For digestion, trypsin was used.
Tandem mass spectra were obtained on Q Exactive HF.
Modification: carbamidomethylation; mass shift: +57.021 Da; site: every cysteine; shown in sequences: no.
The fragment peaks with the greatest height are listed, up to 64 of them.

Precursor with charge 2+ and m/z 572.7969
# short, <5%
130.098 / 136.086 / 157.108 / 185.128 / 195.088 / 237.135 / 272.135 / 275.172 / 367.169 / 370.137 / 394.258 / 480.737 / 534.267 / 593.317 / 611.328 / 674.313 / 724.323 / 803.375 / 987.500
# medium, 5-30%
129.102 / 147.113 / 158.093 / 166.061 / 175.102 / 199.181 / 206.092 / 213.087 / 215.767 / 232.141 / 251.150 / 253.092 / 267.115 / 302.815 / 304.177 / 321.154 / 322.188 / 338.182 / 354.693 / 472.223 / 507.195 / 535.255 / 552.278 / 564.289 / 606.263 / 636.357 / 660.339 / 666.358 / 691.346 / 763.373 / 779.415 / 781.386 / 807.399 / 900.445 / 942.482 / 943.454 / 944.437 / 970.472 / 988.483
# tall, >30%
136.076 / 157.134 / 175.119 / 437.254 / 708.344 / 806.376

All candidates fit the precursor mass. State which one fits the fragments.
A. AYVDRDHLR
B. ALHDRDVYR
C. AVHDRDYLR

B (ALHDRDVYR). Number of matched b and y ions: 2 for A, 11 for B and 2 for C.

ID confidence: near certain
Assigned peaks: 136.08 (immonium Y); 157.11 (y_1-H2O); 157.13 (a_2); 158.09 (y_1-NH3); 175.12 (y_1); 185.13 (b_2); 251.15 (LH internal); 253.09 (HD internal); 272.14 (DR internal); 304.18 (b_3-H2O); 321.15 (y_2-NH3); 322.19 (b_3); 338.18 (y_2); 354.69 (y_5++); 437.25 (y_3); 472.22 (y_7-NH3++); 480.74 (y_7++); 534.27 (y_4-H2O); 535.26 (y_4-NH3); 552.28 (y_4); 564.29 (parent-NH3++); 593.32 (b_5); 691.35 (y_5-NH3); 708.34 (b_6); 806.38 (y_6-NH3); 942.48 (a_8); 970.47 (b_8)